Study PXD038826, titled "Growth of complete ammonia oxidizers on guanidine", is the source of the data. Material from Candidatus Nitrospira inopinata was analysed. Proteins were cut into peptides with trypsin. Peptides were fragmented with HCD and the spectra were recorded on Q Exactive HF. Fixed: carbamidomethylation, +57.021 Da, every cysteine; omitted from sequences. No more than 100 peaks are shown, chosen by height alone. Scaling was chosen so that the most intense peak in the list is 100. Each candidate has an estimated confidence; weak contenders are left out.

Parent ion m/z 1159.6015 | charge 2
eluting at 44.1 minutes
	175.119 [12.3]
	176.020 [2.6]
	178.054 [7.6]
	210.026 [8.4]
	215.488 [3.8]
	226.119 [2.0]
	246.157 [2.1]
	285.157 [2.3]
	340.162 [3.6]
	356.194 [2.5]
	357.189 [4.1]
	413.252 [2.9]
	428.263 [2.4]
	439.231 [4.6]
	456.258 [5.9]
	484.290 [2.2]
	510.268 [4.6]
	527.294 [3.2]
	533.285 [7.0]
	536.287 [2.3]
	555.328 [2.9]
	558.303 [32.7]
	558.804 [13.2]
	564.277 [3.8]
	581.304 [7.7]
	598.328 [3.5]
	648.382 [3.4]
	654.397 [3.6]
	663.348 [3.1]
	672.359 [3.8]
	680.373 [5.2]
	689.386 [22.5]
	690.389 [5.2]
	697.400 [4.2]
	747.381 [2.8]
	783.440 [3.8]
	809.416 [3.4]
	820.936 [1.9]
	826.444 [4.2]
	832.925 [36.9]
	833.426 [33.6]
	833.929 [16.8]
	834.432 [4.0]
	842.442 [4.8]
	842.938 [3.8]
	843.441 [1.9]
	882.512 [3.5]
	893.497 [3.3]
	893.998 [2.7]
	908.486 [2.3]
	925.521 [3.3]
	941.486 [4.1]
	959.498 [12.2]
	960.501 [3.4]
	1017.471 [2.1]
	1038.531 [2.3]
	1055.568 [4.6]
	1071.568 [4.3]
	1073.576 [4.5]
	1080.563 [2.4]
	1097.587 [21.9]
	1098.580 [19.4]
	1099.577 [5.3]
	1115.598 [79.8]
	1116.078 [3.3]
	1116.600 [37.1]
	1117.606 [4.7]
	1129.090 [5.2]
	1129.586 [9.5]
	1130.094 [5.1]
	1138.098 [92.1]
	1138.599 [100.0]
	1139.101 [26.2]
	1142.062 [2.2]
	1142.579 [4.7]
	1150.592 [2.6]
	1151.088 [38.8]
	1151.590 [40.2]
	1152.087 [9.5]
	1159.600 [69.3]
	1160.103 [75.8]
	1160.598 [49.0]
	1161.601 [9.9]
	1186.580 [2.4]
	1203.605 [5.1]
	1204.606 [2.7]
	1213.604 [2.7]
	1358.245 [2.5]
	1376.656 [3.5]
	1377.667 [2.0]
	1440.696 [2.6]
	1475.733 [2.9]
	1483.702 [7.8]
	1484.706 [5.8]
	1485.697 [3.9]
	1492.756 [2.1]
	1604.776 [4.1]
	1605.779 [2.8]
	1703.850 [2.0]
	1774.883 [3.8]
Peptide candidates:
* K(+43.01)ANVAAVEVYDPTLDRWTAR (weak)
* (+43.01)-KANVAAVEVYDPTLDRWTAR (weak)
Positional isomers that this scan does not fully resolve.
Protein match: Kelch repeat type 1-containing protein (NITINOP_2079, A0A0S4KX81); Residues: 190-209; Organism: Candidatus Nitrospira; Observed mass: 2317.188 Da
Interpreted peaks for the first candidate: 175.12: y1; 226.12: b2-NH3; 246.16: y2; 285.16: ANV internal; 340.16: b3-NH3; 356.19: ANVA internal; 357.19: b3; 428.26: a4; 439.23: b4-NH3; 456.26: b4; 510.27: b5-NH3; 527.29: b5; 533.29: y4; 581.30: b6-NH3; 598.33: b6; 672.36: y5-NH3; 680.37: b7-NH3; 689.39: y5; 690.39: y5 isotope; 697.40: b7; 809.42: b8-NH3; 826.44: b8; 908.49: b9-NH3; 925.52: b9; 1038.53: y18^2+; 1097.59: y9-H2O; 1115.60: y9; 1116.60: y9 isotope; 1117.61: y9 2nd isotope; 1150.59: parent-H2O^2+; 1151.09: parent-NH3^2+; 1151.59: parent-NH3^2+ isotope; 1152.09: parent-NH3^2+ 2nd isotope; 1159.60: parent^2+; 1160.10: parent^2+ isotope; 1160.60: parent^2+ 2nd isotope; 1186.58: b11-NH3; 1203.61: b11; 1204.61: b11 isotope; 1213.60: y10-NH3; 1376.66: y11-NH3; 1377.67: y11-NH3 isotope; 1475.73: y12-NH3; 1492.76: y12; 1604.78: y13-NH3; 1605.78: y13-NH3 isotope; 1703.85: y14-NH3; 1774.88: y15-NH3